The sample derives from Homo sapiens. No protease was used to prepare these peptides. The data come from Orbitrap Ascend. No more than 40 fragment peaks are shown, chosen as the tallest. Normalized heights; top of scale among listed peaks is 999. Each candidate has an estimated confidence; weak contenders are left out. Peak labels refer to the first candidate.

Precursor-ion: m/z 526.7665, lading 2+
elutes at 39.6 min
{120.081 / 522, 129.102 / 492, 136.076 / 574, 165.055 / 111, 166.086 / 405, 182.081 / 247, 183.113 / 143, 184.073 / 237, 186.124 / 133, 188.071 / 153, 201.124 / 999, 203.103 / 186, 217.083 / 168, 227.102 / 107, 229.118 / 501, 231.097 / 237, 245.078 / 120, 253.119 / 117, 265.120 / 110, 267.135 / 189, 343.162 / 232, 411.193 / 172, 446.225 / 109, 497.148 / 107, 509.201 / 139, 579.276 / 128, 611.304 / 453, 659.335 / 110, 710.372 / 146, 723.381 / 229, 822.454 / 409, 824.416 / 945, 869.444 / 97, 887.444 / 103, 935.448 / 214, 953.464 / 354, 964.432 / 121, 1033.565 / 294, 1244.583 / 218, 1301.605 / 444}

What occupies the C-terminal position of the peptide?
Phenylalanine, written F.

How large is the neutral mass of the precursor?
M = (m/z − 1.00728) × 2 = 1051.518 Da.

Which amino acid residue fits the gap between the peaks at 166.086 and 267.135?
That is a gap of 101.049, so it matches threonine (T) (residue mass 101.048).

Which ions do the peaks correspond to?
y1 +F 166.086
y2 +T 267.135
y5 +KSE 611.304
y6 +V 710.372
y7 +N 824.416
y8 +E 953.464
b2 +VE 229.118
b3 +N 343.162
b8 887.444
y8-H2O 935.448
b8-H2O 869.444
a2 201.124
int(ET-CO) 203.103
int(SE) 217.083
int(ET) 231.097
int(KSET) 446.225
F immonium 120.081

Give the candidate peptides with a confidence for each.
VENVKSETF
Confidence: 99%